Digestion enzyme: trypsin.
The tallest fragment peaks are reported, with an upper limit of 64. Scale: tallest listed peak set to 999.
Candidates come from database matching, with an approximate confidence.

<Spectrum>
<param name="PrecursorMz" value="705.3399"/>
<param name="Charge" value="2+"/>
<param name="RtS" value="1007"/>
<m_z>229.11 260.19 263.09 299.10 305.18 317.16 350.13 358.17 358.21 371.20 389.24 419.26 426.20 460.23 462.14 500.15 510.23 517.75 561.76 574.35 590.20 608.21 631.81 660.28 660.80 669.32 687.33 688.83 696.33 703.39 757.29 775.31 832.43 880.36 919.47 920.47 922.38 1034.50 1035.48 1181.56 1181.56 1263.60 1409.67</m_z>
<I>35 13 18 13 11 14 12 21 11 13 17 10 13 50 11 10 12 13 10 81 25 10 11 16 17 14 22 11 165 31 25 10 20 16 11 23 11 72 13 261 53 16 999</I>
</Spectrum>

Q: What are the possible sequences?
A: EVFDSEEGKELK
Certainty: 99%

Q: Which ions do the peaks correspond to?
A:
y2 +LK	260.19
y3 +E	389.24
y5 +GK	574.35
y6 +E	703.39
y7 +E	832.43
y8 +S	919.47
y8^2	460.23
y9 +D	1034.50
y9^2	517.75
y10 +F	1181.56
b2 +EV	229.11
y11-NH3	1263.60
y11-H2O^2	631.81
b3-H2O	358.17
precursor-H2O^2	696.33
precursor	1409.67
internal-FDS	350.13

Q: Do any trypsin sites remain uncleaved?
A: The chain stayed uncut after K9, which makes 1.

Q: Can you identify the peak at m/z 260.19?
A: Identity of m/z 260.19: y2 - the last 2 residues (LK), charge 1+.

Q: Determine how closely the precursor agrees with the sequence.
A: The error is -4.9 ppm relative to the theoretical m/z of 705.3434.

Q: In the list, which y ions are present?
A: y2, y3, y5, y6, y7, y8, y9 and y10.